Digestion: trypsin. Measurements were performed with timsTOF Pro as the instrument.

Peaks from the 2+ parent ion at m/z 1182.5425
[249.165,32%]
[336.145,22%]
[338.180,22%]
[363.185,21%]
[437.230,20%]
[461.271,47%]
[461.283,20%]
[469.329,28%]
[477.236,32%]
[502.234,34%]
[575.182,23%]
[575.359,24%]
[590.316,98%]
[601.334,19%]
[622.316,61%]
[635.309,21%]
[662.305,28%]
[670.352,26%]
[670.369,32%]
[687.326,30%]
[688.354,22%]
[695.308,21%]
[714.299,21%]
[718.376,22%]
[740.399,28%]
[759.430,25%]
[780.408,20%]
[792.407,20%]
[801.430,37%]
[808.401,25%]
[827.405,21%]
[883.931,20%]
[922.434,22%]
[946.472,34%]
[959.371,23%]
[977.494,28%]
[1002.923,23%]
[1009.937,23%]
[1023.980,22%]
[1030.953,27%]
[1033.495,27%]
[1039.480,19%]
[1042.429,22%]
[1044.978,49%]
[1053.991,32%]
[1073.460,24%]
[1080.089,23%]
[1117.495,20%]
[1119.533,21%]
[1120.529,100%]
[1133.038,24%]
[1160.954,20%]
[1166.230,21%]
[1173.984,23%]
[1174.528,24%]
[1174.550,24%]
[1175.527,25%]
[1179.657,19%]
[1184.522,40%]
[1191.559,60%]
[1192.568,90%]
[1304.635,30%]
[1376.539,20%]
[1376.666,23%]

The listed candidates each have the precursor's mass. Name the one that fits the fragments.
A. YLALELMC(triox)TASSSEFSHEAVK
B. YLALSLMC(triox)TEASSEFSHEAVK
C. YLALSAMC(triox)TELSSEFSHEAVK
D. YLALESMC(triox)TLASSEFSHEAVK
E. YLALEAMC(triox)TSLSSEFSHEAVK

Answer: D

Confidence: 85%
Explained peaks: 1120.529 [y10]; 590.316 [b5]; 1191.559 [y11]; 461.271 [b4]; 946.472 [y8]; 1304.635 [y12]; 1033.495 [y9]; 670.352 [y6]; 808.401 [b7]; 1175.527 [y11-NH3 isotope]; 1174.528 [y11-NH3]; 959.371 [b8]; 1042.429 [b9-H2O]